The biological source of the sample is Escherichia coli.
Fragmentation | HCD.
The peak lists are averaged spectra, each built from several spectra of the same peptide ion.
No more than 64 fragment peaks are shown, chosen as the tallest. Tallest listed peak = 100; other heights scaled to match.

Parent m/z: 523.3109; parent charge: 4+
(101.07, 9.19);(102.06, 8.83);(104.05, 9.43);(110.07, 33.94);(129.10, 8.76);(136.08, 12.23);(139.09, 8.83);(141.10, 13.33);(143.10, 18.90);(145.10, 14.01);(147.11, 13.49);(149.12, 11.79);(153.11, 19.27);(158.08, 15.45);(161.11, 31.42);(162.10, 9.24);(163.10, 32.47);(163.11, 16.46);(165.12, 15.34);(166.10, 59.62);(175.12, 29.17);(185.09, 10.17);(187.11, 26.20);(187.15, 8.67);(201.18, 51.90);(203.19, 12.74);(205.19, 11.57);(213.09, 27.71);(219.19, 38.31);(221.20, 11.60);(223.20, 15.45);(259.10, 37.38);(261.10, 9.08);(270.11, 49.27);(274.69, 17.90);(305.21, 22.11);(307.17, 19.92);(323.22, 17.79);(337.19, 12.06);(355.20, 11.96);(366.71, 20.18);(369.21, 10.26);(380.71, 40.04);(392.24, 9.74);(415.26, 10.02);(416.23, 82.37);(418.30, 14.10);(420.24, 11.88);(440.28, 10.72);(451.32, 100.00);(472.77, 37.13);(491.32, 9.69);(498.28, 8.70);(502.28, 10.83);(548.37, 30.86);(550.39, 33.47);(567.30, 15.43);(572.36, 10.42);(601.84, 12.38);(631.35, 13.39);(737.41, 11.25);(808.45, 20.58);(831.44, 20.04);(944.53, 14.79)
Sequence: (+304.21)-HGNFALLTPDGLVK(+304.21) - 0.90
Modifications: an iTRAQ 8-plex tag on the N-terminus and an iTRAQ 8-plex tag on K14
Chemical formula: C82[13C]14H156N24[15N]2O25
Explained intensity: 33%
Bond coverage: 6 of 13
Source protein: (S)-ureidoglycine aminohydrolase (allE, P75713)
Location: 23-36
Organism: Escherichia coli
Peaks accounted for:
(101.07, 9.19) (unassigned);(102.06, 8.83) (unassigned);(104.05, 9.43) (unassigned);(110.07, 33.94) (imm. H);(129.10, 8.76) (unassigned);(136.08, 12.23) (unassigned);(139.09, 8.83) (unassigned);(141.10, 13.33) (unassigned);(143.10, 18.90) (unassigned);(145.10, 14.01) (unassigned);(147.11, 13.49) (unassigned);(149.12, 11.79) (unassigned);(153.11, 19.27) (unassigned);(158.08, 15.45) (unassigned);(161.11, 31.42) (unassigned);(162.10, 9.24) (unassigned);(163.10, 32.47) (unassigned);(163.11, 16.46) (unassigned);(165.12, 15.34) (unassigned);(166.10, 59.62) (unassigned);(175.12, 29.17) (unassigned);(185.09, 10.17) (unassigned);(187.11, 26.20) (unassigned);(187.15, 8.67) (unassigned);(201.18, 51.90) (unassigned);(203.19, 12.74) (unassigned);(205.19, 11.57) (unassigned);(213.09, 27.71) (unassigned);(219.19, 38.31) (unassigned);(221.20, 11.60) (unassigned);(223.20, 15.45) (unassigned);(259.10, 37.38) (unassigned);(261.10, 9.08) (unassigned);(270.11, 49.27) (int(PDG));(274.69, 17.90) (unassigned);(305.21, 22.11) (cleaved tag);(307.17, 19.92) (b3²⁺);(323.22, 17.79) (unassigned);(337.19, 12.06) (unassigned);(355.20, 11.96) (unassigned);(366.71, 20.18) (unassigned);(369.21, 10.26) (unassigned);(380.71, 40.04) (b4²⁺);(392.24, 9.74) (unassigned);(415.26, 10.02) (unassigned);(416.23, 82.37) (b5²⁺);(418.30, 14.10) (unassigned);(420.24, 11.88) (unassigned);(440.28, 10.72) (unassigned);(451.32, 100.00) (y1);(472.77, 37.13) (b6²⁺);(491.32, 9.69) (unassigned);(498.28, 8.70) (unassigned);(502.28, 10.83) (unassigned);(548.37, 30.86) (unassigned);(550.39, 33.47) (y2);(567.30, 15.43) (unassigned);(572.36, 10.42) (unassigned);(601.84, 12.38) (unassigned);(631.35, 13.39) (unassigned);(737.41, 11.25) (unassigned);(808.45, 20.58) (unassigned);(831.44, 20.04) (b5);(944.53, 14.79) (b6)